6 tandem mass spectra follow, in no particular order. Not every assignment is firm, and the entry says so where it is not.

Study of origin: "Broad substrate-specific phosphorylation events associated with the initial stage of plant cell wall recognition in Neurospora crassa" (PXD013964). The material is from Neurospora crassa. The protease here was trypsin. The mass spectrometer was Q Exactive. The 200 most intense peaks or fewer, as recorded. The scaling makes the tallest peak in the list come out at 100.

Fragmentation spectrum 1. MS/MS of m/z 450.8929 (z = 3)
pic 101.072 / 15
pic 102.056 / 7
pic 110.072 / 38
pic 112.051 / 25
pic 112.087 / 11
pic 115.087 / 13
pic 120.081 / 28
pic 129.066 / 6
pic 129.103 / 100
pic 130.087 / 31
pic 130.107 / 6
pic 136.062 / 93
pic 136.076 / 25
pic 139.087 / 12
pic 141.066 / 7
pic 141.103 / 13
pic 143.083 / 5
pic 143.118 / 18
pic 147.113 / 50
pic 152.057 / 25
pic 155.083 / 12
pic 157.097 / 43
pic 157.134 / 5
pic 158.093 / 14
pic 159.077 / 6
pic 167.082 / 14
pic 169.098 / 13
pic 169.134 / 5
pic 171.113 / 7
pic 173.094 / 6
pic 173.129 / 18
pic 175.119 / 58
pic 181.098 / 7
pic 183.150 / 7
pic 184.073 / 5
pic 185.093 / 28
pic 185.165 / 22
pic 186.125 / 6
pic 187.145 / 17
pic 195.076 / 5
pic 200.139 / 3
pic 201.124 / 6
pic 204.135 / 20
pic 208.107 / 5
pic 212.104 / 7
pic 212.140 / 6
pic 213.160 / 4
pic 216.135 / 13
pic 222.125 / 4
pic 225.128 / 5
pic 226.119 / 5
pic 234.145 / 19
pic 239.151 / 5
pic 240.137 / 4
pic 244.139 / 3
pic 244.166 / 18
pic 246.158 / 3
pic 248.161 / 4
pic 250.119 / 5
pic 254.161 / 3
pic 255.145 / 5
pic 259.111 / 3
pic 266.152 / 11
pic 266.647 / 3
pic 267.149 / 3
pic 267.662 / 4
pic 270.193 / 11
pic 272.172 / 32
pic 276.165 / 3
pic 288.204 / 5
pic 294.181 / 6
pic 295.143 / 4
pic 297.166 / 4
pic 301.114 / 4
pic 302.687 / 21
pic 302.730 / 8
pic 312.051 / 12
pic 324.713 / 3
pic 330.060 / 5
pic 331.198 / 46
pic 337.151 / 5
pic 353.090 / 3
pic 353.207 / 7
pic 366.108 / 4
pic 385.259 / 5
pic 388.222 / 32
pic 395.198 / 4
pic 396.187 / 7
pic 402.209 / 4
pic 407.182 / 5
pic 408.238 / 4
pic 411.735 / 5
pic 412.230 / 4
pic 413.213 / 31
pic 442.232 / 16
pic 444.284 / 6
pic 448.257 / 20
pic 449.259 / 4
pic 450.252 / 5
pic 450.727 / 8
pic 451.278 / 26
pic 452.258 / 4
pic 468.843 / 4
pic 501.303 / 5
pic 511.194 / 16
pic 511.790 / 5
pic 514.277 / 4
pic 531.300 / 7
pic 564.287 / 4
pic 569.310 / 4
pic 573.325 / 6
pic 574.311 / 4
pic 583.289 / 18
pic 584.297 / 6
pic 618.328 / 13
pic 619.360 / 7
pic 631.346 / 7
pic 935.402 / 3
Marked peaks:
y1: 147.113
y2: 234.145
y3: 331.198
y5: 573.325
b2: 216.135
b4: 511.194
y1-H2O: 129.103
y1-NH3: 130.087
y3-H2O²⁺: 157.097
y4-H2O: 442.232
y8-NH3²⁺: 412.230
b3-NH3: 366.108
b3-H3PO4²⁺: 143.083
b4-H3PO4: 413.213
imm. Q: 101.072
imm. E: 102.056
y1-H2O 13C: 130.107
Potential peptides: {"KSS[+79.9663]QPAVLEPSK": "65%", "KS[+79.9663]SQPAVLEPSK": "30%"}
The peaks do not settle the modification site.

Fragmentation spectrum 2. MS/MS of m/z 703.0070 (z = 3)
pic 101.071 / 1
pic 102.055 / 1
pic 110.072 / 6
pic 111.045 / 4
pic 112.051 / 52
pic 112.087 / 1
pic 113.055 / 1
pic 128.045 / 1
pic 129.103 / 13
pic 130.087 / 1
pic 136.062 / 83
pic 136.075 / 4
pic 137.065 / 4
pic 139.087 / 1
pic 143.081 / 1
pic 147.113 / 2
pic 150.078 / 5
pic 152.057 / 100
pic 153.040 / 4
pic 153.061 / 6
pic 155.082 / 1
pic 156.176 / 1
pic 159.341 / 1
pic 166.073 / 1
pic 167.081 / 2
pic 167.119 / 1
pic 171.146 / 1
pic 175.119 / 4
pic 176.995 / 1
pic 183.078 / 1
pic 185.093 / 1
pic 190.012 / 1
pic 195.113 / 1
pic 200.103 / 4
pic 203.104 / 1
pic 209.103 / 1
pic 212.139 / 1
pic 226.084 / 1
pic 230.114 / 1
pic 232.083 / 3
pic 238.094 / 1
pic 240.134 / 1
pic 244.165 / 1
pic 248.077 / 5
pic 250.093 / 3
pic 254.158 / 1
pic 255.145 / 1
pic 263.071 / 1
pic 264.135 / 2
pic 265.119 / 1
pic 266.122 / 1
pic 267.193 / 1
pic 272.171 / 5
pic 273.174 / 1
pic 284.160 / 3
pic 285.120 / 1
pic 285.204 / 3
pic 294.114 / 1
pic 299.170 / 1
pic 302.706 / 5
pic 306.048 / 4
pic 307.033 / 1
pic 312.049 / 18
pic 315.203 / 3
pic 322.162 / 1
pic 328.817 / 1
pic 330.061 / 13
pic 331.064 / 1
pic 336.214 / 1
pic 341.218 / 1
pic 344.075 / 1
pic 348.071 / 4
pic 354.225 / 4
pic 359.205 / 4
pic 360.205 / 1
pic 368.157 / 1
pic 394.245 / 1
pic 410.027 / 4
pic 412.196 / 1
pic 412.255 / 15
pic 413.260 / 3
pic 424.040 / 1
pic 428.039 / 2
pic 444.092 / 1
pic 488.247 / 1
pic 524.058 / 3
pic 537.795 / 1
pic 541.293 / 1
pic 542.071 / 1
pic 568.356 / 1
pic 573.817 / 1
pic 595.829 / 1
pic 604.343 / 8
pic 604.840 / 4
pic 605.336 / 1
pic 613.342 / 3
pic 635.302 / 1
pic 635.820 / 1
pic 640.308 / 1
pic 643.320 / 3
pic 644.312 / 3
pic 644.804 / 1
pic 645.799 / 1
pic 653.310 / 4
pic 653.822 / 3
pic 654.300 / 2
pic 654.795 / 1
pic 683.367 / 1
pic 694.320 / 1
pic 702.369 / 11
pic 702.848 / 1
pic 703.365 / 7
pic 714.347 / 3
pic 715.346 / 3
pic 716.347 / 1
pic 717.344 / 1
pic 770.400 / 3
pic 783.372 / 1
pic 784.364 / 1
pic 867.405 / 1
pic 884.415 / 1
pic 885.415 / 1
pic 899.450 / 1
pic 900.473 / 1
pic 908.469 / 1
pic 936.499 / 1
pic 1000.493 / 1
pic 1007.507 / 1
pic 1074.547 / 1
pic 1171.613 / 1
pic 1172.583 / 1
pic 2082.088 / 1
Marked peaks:
y1: 147.113
y3: 315.203
y4: 412.255
y5: 541.293
y7: 770.400
y8: 899.450
y9: 1000.493
b2: 285.204
y1-H2O: 129.103
y1-NH3: 130.087
y4-H2O: 394.245
b2-H2O: 267.193
b3-H3PO4: 354.225
imm. Q: 101.071
imm. E: 102.055
imm. R-NH3: 112.087
y4 13C: 413.260
Potential peptides: {"RKS[+79.9663]PPTTTGTTETQEPPAK": "60%", "RKSPPTTTGT[+79.9663]TETQEPPAK": "5%", "RKSPPTTTGTT[+79.9663]ETQEPPAK": "5%"}
The peaks do not settle the modification site.

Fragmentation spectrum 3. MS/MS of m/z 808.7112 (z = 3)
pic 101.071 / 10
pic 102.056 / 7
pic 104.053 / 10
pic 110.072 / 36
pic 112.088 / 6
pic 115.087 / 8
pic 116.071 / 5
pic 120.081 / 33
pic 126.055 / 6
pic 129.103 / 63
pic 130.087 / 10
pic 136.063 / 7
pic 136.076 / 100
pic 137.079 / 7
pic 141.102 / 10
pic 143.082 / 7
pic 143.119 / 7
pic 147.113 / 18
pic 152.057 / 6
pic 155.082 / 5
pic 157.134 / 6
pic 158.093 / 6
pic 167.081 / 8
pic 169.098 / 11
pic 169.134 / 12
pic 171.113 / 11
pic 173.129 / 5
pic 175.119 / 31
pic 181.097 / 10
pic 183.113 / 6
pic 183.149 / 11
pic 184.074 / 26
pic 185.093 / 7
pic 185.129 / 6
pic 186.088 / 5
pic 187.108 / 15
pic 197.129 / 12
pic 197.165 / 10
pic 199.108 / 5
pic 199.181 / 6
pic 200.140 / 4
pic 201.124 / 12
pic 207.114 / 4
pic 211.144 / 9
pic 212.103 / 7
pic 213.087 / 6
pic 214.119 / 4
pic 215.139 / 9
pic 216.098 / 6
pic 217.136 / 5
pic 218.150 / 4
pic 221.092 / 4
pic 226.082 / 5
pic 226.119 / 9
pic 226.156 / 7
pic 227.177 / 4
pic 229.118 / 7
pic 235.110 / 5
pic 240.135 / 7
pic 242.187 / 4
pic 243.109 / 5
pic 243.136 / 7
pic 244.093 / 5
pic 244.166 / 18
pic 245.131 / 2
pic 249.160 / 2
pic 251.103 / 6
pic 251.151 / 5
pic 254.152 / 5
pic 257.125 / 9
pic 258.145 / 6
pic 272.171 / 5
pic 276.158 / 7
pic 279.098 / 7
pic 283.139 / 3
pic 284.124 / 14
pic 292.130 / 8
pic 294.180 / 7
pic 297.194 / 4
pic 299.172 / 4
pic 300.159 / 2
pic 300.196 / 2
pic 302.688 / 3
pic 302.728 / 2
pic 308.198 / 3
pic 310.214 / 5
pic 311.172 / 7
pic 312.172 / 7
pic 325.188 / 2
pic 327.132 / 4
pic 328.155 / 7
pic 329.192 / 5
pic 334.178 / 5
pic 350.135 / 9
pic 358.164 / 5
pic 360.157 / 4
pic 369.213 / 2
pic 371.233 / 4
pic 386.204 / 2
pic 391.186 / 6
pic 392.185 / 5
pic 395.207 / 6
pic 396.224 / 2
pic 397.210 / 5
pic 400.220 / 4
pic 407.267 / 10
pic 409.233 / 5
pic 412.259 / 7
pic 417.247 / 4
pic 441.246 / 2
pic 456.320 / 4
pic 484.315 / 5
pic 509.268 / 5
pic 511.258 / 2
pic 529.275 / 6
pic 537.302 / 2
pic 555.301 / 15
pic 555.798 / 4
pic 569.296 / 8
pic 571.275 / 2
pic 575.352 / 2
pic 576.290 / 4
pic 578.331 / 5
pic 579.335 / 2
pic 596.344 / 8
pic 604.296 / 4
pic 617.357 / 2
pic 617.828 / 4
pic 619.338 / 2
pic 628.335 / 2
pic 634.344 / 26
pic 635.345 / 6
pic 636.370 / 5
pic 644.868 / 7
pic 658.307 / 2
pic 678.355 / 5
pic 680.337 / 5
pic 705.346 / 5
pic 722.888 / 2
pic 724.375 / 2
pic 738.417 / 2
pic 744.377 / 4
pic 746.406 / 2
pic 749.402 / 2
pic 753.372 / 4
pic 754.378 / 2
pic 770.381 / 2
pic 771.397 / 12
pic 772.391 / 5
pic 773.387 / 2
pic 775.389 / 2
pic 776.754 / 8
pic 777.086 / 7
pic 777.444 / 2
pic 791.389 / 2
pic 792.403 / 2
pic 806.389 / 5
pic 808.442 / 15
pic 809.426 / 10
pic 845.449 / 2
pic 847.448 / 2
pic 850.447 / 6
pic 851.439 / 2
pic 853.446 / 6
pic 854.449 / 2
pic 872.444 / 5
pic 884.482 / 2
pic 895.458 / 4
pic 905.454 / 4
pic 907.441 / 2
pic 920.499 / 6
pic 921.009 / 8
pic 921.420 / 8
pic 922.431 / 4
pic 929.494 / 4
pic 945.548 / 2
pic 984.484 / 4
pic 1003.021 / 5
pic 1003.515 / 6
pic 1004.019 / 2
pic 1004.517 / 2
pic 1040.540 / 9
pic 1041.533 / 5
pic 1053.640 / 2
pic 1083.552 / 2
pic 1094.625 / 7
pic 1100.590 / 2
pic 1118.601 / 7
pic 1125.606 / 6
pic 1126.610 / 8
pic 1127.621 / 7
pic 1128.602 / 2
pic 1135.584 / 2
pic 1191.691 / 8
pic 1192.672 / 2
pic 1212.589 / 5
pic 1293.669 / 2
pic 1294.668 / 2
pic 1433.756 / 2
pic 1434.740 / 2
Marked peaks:
y1: 147.113
y2: 276.158
y3: 391.186
y5: 604.296
y6: 705.346
y7: 806.389
y8: 921.420
b5: 575.352
b6: 738.417
b7: 853.446
b8: 984.484
b10: 1212.589
y1-H2O: 129.103
y1-NH3: 130.087
y2-H2O: 258.145
b2-NH3: 211.144
b3-H2O²⁺: 141.102
imm. Q: 101.071
imm. E: 102.056
imm. M: 104.053
imm. Y: 136.076
imm. Y 13C: 137.079
b7 13C: 854.449
y8 13C: 922.431
Potential peptides: {"KVAYLYDMLDYQDTTNVDEK": "90%"}

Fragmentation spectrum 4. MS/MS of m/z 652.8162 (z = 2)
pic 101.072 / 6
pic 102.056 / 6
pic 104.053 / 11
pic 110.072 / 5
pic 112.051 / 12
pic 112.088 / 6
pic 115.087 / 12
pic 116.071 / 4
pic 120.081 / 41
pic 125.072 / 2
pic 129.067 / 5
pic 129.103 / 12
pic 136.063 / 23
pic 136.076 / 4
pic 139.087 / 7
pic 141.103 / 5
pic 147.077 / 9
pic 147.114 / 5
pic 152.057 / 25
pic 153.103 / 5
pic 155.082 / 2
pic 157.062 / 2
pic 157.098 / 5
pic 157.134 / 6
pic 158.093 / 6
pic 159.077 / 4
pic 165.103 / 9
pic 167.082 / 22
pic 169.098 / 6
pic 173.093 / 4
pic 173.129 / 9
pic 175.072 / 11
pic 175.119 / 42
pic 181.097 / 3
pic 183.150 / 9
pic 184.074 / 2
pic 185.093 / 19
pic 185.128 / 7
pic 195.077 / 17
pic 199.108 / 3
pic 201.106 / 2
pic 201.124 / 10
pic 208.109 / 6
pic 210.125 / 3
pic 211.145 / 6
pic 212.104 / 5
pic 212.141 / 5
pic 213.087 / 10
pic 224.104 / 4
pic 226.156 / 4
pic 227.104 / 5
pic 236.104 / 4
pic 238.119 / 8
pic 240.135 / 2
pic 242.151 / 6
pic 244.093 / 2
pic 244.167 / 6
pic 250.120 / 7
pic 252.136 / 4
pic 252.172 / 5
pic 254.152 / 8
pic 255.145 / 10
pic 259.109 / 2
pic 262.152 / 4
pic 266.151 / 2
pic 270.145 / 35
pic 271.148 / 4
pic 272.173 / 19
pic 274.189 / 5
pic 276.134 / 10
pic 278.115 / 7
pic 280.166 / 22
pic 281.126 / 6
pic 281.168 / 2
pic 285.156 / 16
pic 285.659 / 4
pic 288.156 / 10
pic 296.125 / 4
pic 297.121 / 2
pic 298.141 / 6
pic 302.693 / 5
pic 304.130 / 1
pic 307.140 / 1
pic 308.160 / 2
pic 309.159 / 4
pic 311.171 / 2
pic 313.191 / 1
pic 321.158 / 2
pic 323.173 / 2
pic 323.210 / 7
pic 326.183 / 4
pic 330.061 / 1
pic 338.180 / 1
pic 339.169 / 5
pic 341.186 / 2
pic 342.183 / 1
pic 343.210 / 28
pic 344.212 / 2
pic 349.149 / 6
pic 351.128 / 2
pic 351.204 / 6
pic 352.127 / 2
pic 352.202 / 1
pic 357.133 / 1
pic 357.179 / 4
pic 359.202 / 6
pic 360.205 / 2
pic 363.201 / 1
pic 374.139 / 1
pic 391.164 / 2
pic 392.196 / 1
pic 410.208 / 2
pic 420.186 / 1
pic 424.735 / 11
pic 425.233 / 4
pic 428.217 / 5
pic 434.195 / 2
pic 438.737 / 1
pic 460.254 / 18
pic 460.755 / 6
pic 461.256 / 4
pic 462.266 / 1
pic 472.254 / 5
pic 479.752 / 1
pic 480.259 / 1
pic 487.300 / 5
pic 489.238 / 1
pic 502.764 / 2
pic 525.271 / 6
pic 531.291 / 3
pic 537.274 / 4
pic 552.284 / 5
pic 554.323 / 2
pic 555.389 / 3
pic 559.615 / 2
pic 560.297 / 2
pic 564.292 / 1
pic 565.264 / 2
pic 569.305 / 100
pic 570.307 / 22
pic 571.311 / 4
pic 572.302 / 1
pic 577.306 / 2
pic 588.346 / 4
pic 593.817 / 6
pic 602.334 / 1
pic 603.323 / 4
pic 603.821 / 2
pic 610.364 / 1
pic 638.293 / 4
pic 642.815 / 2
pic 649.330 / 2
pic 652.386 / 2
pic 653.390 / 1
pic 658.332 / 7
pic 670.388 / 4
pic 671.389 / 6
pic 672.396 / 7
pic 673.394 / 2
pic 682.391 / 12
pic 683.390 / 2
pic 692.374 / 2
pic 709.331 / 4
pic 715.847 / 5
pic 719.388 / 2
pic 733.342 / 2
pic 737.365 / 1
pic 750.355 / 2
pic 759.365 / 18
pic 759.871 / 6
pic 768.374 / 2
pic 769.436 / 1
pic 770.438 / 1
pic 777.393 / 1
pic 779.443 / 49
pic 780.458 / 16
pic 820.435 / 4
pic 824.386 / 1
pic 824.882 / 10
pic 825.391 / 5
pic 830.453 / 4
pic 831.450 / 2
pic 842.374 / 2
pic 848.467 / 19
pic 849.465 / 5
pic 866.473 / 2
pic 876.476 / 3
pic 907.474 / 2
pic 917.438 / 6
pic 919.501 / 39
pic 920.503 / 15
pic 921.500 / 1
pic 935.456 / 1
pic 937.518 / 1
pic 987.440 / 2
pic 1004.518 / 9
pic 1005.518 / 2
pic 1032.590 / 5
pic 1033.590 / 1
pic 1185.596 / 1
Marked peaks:
y1: 175.119
y2: 272.173
y3: 343.210
y4: 472.254
y5: 569.305
y6: 682.391
y7: 779.443
b2: 175.072
b3: 288.156
y1-NH3: 158.093
y2-NH3: 255.145
y3-NH3: 326.183
y5-NH3: 552.284
y8-H3PO4: 848.467
y8-H3PO4²⁺: 424.735
y9-H3PO4: 919.501
y9-H3PO4²⁺: 460.254
y10-H3PO4: 1032.590
b2-H2O: 157.062
b3-H2O: 270.145
b4-H2O: 341.186
b5-H3PO4: 428.217
b6-H3PO4: 525.271
a2: 147.077
int(AP-CO): 141.103
int(LA-CO): 157.134
int(AP): 169.098
int(SL-CO): 173.129
int(PL-CO): 183.150
int(LA): 185.128
int(PE-CO): 199.108
int(SL): 201.124
int(PL): 211.145
int(PE): 227.104
int(PEA): 298.141
int(LAS[+79.9663]): 352.127
imm. E: 102.056
imm. R-NH3: 112.088
b3-H2O 13C: 271.148
y3 13C: 344.212
y8-H3PO4²⁺ 13C: 425.233
y9-H3PO4²⁺ 13C: 460.755
y9-H3PO4²⁺ 13C2: 461.256
y5 13C: 570.307
y5 13C2: 571.311
y6 13C: 683.390
y8-H3PO4 13C: 849.465
y9-H3PO4 13C: 920.503
y9-H3PO4 13C2: 921.500
y10-H3PO4 13C: 1033.590
Potential peptides: {"SSLAS[+79.9663]PLPEAPR": "99%"}

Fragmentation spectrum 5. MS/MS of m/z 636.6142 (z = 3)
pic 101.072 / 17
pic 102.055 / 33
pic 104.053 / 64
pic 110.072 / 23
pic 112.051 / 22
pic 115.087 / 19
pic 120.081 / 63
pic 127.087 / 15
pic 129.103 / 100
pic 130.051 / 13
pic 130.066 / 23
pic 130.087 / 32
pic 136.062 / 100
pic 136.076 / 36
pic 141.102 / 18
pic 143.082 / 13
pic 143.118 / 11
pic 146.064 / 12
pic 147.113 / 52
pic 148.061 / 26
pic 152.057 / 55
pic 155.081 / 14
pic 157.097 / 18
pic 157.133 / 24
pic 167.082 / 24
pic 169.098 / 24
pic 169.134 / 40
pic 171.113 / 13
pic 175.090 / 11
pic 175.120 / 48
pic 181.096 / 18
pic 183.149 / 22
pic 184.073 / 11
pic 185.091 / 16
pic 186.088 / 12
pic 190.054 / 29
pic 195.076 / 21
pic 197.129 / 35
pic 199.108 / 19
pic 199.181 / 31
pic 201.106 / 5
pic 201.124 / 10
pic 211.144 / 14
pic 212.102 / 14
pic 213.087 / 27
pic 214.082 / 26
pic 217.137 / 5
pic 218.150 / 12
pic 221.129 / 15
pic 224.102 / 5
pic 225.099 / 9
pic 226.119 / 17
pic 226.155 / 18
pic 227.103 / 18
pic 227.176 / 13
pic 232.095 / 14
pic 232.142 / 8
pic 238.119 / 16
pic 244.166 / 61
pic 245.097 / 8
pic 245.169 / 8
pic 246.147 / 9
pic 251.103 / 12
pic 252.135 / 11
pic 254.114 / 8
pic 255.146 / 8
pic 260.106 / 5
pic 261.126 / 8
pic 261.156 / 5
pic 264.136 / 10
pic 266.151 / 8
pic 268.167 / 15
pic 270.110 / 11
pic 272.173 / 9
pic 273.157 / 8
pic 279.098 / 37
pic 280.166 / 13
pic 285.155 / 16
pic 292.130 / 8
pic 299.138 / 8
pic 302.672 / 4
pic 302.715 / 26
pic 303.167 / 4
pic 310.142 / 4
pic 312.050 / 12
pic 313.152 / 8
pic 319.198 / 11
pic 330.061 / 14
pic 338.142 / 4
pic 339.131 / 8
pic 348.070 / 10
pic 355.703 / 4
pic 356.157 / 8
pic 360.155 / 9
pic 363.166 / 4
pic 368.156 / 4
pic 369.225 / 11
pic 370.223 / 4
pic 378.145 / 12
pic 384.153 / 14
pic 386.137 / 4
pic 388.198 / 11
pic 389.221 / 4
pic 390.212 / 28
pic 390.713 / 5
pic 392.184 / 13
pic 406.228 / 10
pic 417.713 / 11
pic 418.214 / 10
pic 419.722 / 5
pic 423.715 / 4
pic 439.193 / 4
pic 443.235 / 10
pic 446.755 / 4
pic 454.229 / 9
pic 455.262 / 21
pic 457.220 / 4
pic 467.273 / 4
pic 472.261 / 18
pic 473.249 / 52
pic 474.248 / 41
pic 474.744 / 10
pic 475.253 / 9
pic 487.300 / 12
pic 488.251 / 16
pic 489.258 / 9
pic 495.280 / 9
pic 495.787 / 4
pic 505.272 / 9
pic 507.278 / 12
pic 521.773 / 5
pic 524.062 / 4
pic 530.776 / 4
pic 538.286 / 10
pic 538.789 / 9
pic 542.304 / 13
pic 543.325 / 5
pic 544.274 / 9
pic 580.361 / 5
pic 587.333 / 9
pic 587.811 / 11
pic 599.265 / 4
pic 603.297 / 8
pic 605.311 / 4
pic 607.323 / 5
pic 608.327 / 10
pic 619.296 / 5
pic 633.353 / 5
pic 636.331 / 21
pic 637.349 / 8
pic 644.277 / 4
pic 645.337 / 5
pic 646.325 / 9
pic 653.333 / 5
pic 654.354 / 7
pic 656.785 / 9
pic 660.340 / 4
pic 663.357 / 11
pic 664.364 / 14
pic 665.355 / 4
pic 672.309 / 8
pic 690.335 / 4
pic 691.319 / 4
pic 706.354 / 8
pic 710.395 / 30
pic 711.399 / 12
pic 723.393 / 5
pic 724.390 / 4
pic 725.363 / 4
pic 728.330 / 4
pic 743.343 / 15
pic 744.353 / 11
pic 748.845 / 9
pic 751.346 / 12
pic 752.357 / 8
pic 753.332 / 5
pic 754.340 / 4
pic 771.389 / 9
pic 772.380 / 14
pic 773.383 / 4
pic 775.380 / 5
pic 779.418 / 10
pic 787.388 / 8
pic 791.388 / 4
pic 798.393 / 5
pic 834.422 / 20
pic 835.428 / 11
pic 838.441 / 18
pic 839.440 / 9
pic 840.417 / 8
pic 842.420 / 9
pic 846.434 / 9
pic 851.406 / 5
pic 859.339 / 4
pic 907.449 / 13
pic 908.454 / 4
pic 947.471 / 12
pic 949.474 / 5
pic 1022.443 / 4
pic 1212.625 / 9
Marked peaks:
y1: 147.113
y2: 218.150
y3: 319.198
y4: 406.228
y5: 507.278
y8²⁺: 419.722
y1-H2O: 129.103
y1-NH3: 130.087
y2-NH3: 201.124
y9-H3PO4: 907.449
y9-H3PO4²⁺: 454.229
y15-H3PO4²⁺: 791.388
a2: 201.106
imm. M: 104.053
imm. F: 120.081
imm. Y: 136.076
y9-H3PO4 13C: 908.454
Potential peptides: {"MPGDNPYKS[+79.9663]PSFTSTAK": "55%", "MPGDNPY[+79.9663]KSPSFTSTAK": "30%"}
The peaks do not settle the modification site.

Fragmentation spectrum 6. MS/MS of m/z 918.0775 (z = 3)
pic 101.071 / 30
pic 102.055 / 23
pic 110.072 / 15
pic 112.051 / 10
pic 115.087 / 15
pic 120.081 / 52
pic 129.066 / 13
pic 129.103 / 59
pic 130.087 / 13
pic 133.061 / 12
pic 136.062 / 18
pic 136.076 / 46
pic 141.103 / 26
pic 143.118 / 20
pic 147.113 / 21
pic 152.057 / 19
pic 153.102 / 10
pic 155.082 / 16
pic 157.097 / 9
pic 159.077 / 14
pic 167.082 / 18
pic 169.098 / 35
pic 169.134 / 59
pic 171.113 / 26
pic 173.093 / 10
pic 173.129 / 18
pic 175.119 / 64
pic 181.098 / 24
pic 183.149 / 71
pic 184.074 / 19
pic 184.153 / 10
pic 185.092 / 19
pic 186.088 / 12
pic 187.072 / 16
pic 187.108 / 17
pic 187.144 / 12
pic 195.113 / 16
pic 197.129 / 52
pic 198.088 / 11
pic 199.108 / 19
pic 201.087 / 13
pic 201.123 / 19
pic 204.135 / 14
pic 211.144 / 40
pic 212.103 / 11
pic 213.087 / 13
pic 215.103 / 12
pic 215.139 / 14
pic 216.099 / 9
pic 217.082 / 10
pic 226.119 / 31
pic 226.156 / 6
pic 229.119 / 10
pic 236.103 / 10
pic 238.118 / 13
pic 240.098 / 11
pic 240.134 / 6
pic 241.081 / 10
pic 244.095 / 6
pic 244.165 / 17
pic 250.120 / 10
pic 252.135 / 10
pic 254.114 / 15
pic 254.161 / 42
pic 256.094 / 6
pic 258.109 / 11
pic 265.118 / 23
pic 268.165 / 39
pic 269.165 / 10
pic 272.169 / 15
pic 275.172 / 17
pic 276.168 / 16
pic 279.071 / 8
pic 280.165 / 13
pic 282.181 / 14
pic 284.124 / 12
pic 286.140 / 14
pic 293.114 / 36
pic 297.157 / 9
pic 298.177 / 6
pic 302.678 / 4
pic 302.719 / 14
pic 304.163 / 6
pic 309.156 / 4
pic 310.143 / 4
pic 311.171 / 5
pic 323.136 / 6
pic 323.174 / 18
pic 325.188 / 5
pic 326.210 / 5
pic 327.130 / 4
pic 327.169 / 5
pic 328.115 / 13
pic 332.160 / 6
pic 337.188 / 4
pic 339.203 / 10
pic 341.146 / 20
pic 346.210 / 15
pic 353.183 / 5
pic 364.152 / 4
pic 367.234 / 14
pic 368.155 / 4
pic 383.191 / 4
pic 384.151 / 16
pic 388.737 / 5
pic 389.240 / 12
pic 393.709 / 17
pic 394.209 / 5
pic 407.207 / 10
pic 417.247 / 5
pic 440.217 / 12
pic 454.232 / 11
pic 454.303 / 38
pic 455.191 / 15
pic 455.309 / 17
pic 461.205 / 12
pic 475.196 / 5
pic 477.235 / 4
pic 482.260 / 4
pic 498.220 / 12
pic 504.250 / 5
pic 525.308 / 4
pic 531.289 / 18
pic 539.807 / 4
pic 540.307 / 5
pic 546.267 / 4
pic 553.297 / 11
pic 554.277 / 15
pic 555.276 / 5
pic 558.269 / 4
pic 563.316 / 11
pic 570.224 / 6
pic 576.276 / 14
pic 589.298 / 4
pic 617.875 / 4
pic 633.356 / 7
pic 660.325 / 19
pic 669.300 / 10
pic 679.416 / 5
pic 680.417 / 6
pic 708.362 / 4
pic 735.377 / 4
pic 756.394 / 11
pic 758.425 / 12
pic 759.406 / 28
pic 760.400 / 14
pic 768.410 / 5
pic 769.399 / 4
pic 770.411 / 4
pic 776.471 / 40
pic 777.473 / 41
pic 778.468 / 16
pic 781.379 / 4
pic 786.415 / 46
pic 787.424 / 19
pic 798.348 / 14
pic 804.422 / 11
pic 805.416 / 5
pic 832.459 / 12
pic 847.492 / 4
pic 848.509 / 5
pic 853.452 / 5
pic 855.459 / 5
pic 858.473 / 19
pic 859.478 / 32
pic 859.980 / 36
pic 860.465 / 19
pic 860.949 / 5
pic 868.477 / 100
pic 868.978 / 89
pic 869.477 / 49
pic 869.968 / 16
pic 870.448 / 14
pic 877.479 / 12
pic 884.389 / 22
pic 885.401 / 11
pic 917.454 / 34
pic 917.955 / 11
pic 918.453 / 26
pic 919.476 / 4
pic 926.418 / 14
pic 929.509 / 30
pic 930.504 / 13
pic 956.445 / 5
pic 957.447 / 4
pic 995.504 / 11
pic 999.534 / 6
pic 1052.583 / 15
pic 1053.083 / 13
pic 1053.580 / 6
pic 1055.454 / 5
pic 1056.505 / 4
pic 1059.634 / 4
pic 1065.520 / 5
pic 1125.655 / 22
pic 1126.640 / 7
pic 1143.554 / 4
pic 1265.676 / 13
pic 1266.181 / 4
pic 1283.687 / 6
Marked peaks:
y1: 147.113
y2: 204.135
y3: 275.172
y4: 346.210
y5: 417.247
y6: 531.289
y7: 660.325
y8: 759.406
y9: 858.473
y10: 929.509
y12²⁺: 563.316
b2: 187.072
y1-H2O: 129.103
y1-NH3: 130.087
y2-NH3: 187.108
y14-H3PO4: 1265.676
y14-H3PO4²⁺: 633.356
b3-H2O: 256.094
b4-H2O: 384.151
b5-H2O: 455.191
b6-H2O: 570.224
a2: 159.077
imm. Q: 101.071
imm. E: 102.055
y10 13C: 930.504
Potential peptides: {"ADSQADNSQEETIGT[+79.9663]PVAVVENAAAGK": "35%", "ADS[+79.9663]QADNSQEETIGTPVAVVENAAAGK": "30%", "ADSQADNS[+79.9663]QEETIGTPVAVVENAAAGK": "15%", "ADSQADNSQEET[+79.9663]IGTPVAVVENAAAGK": "10%"}
The peaks do not settle the modification site.